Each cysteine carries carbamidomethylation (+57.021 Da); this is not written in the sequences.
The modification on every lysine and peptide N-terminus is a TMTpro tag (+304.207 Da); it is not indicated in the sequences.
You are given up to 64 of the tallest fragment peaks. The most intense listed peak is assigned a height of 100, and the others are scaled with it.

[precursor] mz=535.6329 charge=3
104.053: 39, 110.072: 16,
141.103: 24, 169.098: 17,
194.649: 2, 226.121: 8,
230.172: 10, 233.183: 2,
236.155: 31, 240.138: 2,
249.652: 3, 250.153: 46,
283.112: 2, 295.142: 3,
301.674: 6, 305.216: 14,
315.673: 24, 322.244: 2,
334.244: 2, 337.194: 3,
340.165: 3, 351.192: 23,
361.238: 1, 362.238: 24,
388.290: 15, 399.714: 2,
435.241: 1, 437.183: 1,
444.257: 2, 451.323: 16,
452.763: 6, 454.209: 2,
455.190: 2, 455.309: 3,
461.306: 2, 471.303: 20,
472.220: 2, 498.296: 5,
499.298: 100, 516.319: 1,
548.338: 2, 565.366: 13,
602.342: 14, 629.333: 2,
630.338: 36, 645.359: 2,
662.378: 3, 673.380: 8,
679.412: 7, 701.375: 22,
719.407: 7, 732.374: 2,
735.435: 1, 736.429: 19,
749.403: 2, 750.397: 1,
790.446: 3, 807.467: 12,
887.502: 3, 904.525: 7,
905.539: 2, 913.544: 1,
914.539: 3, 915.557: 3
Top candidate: GHMAPAGNNK, probability 99%
Elemental formula: C56[13C]14H115N17[15N]4O19S | Calculated mass: 1603.8750 Da | Error: +1.2 ppm | Precursor neutral mass: 1603.877 Da
Explained peaks:
| m/z | ion |
|---|---|
| 499.30 | b2 |
| 250.15 | b2(2+) |
| 104.05 | imm. M |
| 630.34 | b3 |
| 362.24 | b1 |
| 141.10 | int(AP-CO) |
| 315.67 | b3(2+) |
| 351.19 | b4(2+) |
| 701.38 | b4 |
| 471.30 | a2 |
| 736.43 | y4 |
| 169.10 | int(AP) |
| 451.32 | y1 |
| 110.07 | imm. H |
| 602.34 | a3 |
| 305.22 | tag ion |
| 565.37 | y2 |
| 807.47 | y5 |
| 673.38 | a4 |
| 226.12 | int(PAG) |
| 719.41 | y4-NH3 |
| 904.53 | y6 |
| 679.41 | y3 |
| 452.76 | y6(2+) |
| 790.45 | y5-NH3 |
| 340.17 | int(PAGN) |
| 887.50 | y6-NH3 |
| 662.38 | y3-NH3 |
| 548.34 | y2-NH3 |
| 444.26 | y6-NH3(2+) |
| 399.71 | b5(2+) |
| 334.24 | a1 |
| 240.14 | int(APA) |
| 454.21 | int(PAGNN) |
| 435.24 | b6(2+) |

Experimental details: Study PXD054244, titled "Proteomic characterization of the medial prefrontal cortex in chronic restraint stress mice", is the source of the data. Sample organism: Mus musculus. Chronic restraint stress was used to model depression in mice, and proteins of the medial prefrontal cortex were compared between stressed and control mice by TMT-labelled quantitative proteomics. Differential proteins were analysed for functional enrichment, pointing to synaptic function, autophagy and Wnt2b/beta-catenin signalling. Recorded for this sample: material: medial prefrontal cortex. The proteins had been digested by trypsin. Note that the instrument was Orbitrap Fusion Lumos.